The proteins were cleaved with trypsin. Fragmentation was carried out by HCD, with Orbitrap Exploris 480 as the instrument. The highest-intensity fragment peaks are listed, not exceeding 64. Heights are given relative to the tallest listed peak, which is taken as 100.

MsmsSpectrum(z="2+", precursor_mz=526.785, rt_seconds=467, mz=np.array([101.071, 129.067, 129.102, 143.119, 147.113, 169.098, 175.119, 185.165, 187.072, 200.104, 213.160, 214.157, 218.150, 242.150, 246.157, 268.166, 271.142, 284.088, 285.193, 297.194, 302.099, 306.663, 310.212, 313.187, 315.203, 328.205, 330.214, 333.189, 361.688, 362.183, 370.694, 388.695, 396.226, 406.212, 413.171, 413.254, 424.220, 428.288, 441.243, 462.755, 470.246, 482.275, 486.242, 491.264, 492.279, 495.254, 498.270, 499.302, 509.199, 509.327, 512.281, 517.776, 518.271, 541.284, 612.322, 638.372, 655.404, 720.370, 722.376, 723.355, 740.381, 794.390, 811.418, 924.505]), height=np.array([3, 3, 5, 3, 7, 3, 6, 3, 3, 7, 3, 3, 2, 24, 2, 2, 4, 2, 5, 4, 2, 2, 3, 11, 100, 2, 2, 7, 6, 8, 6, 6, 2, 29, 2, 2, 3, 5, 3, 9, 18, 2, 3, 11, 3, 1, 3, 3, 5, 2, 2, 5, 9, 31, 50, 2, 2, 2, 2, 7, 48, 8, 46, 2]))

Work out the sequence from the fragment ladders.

Charge 2+ and m/z 526.785 put the neutral mass of the precursor at 1051.555 Da.

From the C-terminus, the y series, with water plus one proton (19.018) as its origin:
y1 175.119: +156.101 = R
y2 246.157: +71.038 = A
y3 333.189: +87.032 = S
y4 470.246: +137.057 = H
y5 541.284: +71.038 = A
y6 612.322: +71.038 = A
y7 740.381: +128.059 = Q
y8 811.418: +71.037 = A
y9 924.505: +113.087 = L/I
MH+ exceeds the last y ion by 128.06, corresponding to a gap that may be Q, or A + G (this step gives no order)

b series | from N-terminus | start H+ (1.007):
b? 129.067: +128.060 = a gap that may be Q, or A + G (this step gives no order)
b? 242.150: +113.083 = L/I
b? 313.187: +71.037 = A
b? 441.243: +128.056 = Q
b? 512.281: +71.038 = A

What the steps support is <gap 128.060>LAQAAHSAR; they leave the rest open. Read L as L or I.

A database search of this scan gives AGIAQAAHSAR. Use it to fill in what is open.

- AG: calculated 128.059, observed 128.060
Whole peptide: calculated 1051.552 Da, measured 1051.555.

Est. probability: 99%
Interpreted peaks: 175.12 y1; 246.16 y2; 333.19 y3; 470.25 y4; 541.28 y5; 612.32 y6; 306.66 y6++; 740.38 y7; 370.69 y7++; 811.42 y8; 406.21 y8++; 924.51 y9; 462.76 y9++; 491.26 y10++; 129.07 b2; 242.15 b3; 313.19 b4; 441.24 b5; 512.28 b6; 722.38 y7-H2O; 723.36 y7-NH3; 361.69 y7-H2O++; 362.18 y7-NH3++; 794.39 y8-NH3; 424.22 b5-NH3; 495.25 b6-NH3; 101.07 a2; 214.16 a3; 285.19 a4; 413.25 a5; 517.78 prec-H2O++; 518.27 prec-NH3++; 200.10 internal AQ; 271.14 internal AQA